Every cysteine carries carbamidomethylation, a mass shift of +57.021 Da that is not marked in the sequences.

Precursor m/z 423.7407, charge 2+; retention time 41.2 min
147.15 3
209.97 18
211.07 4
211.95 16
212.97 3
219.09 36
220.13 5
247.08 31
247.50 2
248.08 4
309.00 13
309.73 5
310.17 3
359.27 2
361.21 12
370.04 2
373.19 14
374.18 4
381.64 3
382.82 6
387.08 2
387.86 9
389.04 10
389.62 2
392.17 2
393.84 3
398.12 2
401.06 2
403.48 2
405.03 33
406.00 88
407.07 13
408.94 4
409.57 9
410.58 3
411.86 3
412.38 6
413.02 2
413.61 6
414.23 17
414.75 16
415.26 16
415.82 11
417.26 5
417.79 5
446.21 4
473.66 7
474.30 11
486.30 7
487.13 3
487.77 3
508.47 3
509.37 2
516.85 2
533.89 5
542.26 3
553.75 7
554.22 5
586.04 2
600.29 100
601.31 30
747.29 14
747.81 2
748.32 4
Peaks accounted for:
147.15: y1
373.19: y3
486.30: y4
600.29: y5
747.29: y6
247.08: b2
361.21: b3
474.30: b4
554.22: b5-NH3
219.09: a2
414.75: precursor-H2O++
601.31: y5 isotope
Proposed peptide: VFNLPEK (90%)
Modifications: none
Elemental formula: C40H63N9O11
Error: +2.5 ppm
Intensity explained: 41%
Observed mass: 845.467 Da

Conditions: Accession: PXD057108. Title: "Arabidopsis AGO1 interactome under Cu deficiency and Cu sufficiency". The sample was sourced from Arabidopsis thaliana. The peptides result from digestion with trypsin. Which instrument and fragmentation? Orbitrap Fusion and CID. Fragment masses are of low resolution, good to about 0.5 m/z.